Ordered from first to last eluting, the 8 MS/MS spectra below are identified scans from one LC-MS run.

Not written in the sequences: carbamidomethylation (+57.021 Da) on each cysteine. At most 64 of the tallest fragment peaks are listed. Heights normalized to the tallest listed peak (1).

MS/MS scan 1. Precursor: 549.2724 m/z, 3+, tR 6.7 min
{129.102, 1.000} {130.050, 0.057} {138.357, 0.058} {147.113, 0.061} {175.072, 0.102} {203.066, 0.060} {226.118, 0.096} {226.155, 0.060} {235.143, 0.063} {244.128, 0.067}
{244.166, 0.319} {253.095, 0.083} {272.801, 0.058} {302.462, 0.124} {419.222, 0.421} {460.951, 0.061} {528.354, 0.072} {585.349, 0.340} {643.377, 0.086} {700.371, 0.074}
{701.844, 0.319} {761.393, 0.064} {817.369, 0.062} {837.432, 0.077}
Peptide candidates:
- DKDSKDGADADGVKPK (confidence 90%)
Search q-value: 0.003
Peaks accounted for:
129.102: y1-H2O
147.113: y1
226.118: b2-H2O
226.155: y2-H2O
244.128: b2
244.166: y2
528.354: y5
643.377: y6
701.844: y14^2
817.369: b8

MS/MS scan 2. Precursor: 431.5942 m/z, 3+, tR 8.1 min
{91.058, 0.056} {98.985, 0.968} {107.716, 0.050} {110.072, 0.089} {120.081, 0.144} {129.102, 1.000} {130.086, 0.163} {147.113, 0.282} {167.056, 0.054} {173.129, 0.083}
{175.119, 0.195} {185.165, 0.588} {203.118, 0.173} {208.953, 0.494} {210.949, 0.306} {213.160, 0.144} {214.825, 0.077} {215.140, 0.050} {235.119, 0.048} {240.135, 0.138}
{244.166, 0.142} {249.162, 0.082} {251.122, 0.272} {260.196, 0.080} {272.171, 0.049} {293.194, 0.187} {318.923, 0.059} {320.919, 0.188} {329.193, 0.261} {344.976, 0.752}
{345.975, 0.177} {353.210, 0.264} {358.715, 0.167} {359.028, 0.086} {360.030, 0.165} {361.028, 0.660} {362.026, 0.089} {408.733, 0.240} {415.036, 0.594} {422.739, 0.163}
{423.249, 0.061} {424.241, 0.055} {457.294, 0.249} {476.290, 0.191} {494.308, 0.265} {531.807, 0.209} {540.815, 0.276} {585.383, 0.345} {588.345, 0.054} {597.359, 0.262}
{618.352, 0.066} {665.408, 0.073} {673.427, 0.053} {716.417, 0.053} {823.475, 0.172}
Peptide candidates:
- VIEKNSKPHIK (confidence 99%)
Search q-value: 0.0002
Peaks accounted for:
110.072: imm(H)
129.102: y1-H2O
130.086: y1-NH3
147.113: y1
185.165: a2
213.160: b2
260.196: y2
476.290: y8^2
494.308: y4
531.807: y9-H2O^2
540.815: y9^2
588.345: y10-H2O^2
597.359: y10^2
823.475: y7

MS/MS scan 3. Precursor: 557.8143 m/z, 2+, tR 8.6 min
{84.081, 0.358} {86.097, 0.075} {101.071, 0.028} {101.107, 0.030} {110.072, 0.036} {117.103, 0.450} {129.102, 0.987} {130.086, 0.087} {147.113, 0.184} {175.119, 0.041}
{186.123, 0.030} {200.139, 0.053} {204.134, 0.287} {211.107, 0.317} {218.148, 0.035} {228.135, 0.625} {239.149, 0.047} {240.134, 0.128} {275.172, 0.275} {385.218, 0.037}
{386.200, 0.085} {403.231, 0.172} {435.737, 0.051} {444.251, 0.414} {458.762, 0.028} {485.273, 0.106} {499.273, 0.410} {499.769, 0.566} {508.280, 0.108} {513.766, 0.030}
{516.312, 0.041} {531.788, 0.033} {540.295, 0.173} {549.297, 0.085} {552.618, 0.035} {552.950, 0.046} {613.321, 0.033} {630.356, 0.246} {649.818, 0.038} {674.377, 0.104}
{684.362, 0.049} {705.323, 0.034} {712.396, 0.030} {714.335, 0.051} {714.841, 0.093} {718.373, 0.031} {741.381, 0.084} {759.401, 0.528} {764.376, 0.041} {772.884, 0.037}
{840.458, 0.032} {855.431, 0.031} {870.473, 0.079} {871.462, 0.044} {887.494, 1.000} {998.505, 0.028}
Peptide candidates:
- VQKENIQAGK (confidence 99%)
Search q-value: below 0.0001
Peaks accounted for:
84.081: imm(K-NH3)
86.097: imm(L/I)
101.071: imm(Q)
101.107: imm(K)
129.102: y1-H2O
130.086: y1-NH3
147.113: y1
186.123: y2-H2O
200.139: a2
204.134: y2
211.107: b2-NH3
228.135: b2
275.172: y3
385.218: y4-H2O
386.200: y4-NH3
403.231: y4
435.737: y8-NH3^2
444.251: y8^2
485.273: b4
499.273: y9-H2O^2
499.769: y9-NH3^2
508.280: y9^2
516.312: y5
549.297: parent-NH3^2
630.356: y6
712.396: b6
759.401: y7
840.458: b7
870.473: y8-NH3
887.494: y8

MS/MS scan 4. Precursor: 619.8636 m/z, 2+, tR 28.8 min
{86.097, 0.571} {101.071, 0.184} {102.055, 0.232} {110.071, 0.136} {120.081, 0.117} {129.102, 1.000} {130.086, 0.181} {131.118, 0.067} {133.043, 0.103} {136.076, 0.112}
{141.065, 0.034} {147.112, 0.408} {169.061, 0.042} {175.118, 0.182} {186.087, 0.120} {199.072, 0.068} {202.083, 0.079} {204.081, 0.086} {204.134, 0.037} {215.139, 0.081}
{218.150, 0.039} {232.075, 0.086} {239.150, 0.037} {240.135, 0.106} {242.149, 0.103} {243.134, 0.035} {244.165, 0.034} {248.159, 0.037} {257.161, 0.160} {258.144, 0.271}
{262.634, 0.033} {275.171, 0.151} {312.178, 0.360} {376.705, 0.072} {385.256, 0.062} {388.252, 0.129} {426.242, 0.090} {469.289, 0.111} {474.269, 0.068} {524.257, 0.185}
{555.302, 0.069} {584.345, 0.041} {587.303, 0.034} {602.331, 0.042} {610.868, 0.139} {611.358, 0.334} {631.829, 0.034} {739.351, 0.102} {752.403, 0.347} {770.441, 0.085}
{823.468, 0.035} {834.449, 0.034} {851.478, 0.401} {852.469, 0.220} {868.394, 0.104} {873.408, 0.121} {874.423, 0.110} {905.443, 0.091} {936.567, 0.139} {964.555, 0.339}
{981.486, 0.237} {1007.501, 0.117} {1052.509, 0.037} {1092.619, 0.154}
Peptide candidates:
- QRLAPGEVLQK (confidence 90%)
- QLRAPGEVLQK (confidence 10%)
Two adjacent residues could be the other way round.
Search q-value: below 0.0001
Peaks accounted for under the best match:
86.097: imm(L/I)
101.071: a1
102.055: imm(E)
129.102: y1-H2O
130.086: y1-NH3
147.112: y1
242.149: int(LQ)
257.161: y2-H2O
258.144: y2-NH3
275.171: y2
376.705: b7^2
388.252: y3
426.242: b8^2
469.289: b4
474.269: b9-NH3^2
610.868: parent-H2O^2
611.358: parent-NH3^2
752.403: b7
770.441: y7
823.468: y8-H2O
834.449: b8-NH3
851.478: b8
936.567: y9-H2O
964.555: b9
1092.619: b10

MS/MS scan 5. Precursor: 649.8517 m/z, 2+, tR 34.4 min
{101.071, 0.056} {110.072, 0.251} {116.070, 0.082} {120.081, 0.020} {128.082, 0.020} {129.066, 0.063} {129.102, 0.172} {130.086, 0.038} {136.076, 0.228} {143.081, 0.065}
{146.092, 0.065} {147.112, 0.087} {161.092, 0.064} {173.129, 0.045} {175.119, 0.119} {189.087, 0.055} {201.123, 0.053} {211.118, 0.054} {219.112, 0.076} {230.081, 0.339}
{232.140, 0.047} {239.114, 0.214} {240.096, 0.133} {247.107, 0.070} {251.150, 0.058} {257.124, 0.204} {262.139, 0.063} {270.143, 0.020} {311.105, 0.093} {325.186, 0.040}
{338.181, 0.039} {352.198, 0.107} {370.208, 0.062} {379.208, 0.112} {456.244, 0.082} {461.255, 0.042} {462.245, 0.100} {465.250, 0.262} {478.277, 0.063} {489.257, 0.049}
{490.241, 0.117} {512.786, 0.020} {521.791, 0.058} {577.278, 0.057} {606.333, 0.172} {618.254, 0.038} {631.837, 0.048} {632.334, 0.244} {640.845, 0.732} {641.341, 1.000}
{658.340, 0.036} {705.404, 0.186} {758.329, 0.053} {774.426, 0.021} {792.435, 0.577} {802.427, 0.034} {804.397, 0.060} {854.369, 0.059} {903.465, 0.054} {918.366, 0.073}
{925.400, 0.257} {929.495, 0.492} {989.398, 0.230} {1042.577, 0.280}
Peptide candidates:
- QQIHSVQVFGR (confidence 99%)
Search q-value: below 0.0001
Peaks accounted for:
101.071: a1
110.072: imm(H)
120.081: imm(F)
175.119: y1
232.140: y2
239.114: b2-H2O
240.096: b2-NH3
251.150: int(IH)
257.124: b2
338.181: b6-H2O^2
352.198: b3-H2O
370.208: b3
379.208: y3
456.244: y8-H2O^2
461.255: y4-NH3
465.250: y8^2
478.277: y4
489.257: b4-H2O
490.241: b4-NH3
512.786: y9-H2O^2
521.791: y9^2
606.333: y5
640.845: parent-H2O^2
641.341: parent-NH3^2
705.404: y6
774.426: y7-H2O
792.435: y7
804.397: b7-NH3
903.465: b8-NH3
929.495: y8
1042.577: y9

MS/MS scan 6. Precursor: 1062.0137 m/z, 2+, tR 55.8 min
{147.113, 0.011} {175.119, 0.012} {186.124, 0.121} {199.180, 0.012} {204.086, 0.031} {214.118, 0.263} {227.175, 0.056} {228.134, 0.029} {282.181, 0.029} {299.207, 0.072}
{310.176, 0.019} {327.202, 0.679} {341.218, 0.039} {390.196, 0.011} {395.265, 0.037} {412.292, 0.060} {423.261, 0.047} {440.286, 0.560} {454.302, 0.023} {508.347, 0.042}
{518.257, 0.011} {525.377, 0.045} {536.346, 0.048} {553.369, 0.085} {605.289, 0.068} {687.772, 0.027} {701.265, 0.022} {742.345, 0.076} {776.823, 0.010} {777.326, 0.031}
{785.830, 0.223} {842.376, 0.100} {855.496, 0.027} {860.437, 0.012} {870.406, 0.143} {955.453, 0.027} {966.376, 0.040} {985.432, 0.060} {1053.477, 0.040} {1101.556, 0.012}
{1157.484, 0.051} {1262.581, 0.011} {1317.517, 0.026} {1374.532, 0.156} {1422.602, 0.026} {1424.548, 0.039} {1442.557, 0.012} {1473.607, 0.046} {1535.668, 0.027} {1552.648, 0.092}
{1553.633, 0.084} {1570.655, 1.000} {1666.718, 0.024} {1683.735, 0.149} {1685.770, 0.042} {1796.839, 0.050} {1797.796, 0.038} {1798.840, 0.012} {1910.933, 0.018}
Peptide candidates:
- NVLLLPVGCGDDGAHSQNEK (confidence 99%)
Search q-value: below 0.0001
Peaks accounted for:
147.113: y1
186.124: a2
199.180: int(LL-CO)
214.118: b2
227.175: int(LL)
299.207: a3
310.176: b3-NH3
327.202: b3
390.196: y3
412.292: a4
423.261: b4-NH3
440.286: b4
518.257: y4
525.377: a5
536.346: b5-NH3
553.369: b5
605.289: y5
687.772: y13^2
742.345: y6
776.823: y15-H2O^2
777.326: y15-NH3^2
785.830: y15^2
842.376: y16^2
870.406: y8
955.453: y18^2
985.432: y9
1157.484: y11
1317.517: y12
1374.532: y13
1473.607: y14
1552.648: y15-H2O
1553.633: y15-NH3
1570.655: y15
1666.718: y16-NH3
1683.735: y16
1796.839: y17

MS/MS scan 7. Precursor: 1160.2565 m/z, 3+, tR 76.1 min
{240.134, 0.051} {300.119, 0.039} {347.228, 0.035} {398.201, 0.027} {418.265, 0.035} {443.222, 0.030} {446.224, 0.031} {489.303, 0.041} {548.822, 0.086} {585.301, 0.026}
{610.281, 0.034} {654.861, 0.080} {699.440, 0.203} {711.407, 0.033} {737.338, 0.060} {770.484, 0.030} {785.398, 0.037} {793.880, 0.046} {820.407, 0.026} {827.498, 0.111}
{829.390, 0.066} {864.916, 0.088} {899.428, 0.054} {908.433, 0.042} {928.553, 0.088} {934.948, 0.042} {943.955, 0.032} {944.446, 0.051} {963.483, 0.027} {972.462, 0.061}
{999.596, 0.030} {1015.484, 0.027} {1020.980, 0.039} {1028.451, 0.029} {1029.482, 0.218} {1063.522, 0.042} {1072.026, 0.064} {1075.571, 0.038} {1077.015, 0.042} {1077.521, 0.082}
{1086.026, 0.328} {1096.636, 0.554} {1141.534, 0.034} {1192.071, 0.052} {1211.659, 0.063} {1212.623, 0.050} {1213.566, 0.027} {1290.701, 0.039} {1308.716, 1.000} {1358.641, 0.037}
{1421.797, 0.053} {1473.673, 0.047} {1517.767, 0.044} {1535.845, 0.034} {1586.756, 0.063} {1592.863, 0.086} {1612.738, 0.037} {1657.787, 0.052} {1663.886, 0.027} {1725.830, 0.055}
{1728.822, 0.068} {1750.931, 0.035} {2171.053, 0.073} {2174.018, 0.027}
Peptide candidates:
- TSEKPLEYCHLDIAASAGNLPDPATGAPIAALSK (confidence 99%)
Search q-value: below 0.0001
Peaks accounted for:
300.119: b3-H2O
347.228: y3
398.201: int(PATGA)
418.265: y4
446.224: b4
489.303: y5
548.822: y12^2
654.861: y14^2
699.440: y7
711.407: y15^2
737.338: b12^2
770.484: y8
785.398: b7
793.880: b13^2
827.498: y9
864.916: b15^2
899.428: b16-H2O^2
908.433: b16^2
928.553: y10
934.948: b17-H2O^2
943.955: b17^2
972.462: b18^2
1029.482: b19^2
1077.015: b20-H2O^2
1077.521: b20-NH3^2
1086.026: b20^2
1096.636: y12
1192.071: b22^2
1211.659: y13
1290.701: y14-H2O
1308.716: y14
1358.641: b11
1421.797: y15
1473.673: b12
1535.845: y16
1586.756: b13
1592.863: y17
1657.787: b14
1663.886: y18
1728.822: b15
1750.931: y19
2171.053: b20

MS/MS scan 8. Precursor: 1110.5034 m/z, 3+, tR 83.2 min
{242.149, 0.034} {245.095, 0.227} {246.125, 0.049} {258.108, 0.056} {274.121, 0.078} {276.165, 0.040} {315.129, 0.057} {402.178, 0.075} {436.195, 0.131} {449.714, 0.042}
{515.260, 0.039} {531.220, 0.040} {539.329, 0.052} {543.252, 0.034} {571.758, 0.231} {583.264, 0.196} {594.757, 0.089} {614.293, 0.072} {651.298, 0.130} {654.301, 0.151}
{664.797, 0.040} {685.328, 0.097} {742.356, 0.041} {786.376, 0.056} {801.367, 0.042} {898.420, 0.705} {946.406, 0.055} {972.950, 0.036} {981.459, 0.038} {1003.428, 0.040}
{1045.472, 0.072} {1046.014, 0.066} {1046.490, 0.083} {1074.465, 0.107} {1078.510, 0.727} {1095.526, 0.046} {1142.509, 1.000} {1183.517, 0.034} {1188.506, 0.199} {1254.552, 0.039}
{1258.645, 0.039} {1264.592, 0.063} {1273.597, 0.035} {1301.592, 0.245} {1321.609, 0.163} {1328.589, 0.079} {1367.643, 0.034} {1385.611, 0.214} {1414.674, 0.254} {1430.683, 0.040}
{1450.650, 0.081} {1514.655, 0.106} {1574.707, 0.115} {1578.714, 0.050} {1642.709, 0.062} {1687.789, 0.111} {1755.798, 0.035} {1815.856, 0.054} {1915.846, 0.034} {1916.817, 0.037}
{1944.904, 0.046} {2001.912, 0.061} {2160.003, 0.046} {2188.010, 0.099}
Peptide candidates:
- YIEHAATCGANILCLQEGWPM[Oxidation]PFAFCTR (confidence 99%)
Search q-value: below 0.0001
Peaks accounted for:
242.149: int(LQ)
245.095: int(PM[Oxidation])
246.125: int(LC-CO)
258.108: int(QE)
274.121: int(LC)
276.165: y2
315.129: int(QEG)
402.178: int(CLQ)
436.195: y3
449.714: y7^2
515.260: a4
531.220: int(CLQE)
543.252: b4
571.758: y9^2
583.264: y4
594.757: b11^2
614.293: b5
651.298: b12^2
654.301: y5
664.797: y10^2
685.328: b6
786.376: b7
801.367: y6
898.420: y7
946.406: b8
972.950: b17^2
981.459: y8-CH4SO
1003.428: b9
1074.465: b10
1078.510: y9-CH4SO
1142.509: y9
1188.506: b11
1264.592: y10-CH4SO
1273.597: a12
1301.592: b12
1321.609: y11-CH4SO
1328.589: y10
1385.611: y11
1414.674: b13
1450.650: y12-CH4SO
1514.655: y12
1574.707: b14
1578.714: y13-CH4SO
1642.709: y13
1687.789: b15
1755.798: y14
1815.856: b16
1944.904: b17
2001.912: b18

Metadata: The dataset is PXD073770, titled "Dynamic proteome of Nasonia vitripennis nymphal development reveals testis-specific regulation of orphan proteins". The sample is from Nasonia vitripennis. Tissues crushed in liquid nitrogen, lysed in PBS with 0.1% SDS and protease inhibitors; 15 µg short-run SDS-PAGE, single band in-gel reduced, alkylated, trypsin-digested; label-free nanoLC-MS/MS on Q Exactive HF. The digesting enzyme was trypsin. These spectra were measured on Q Exactive HF.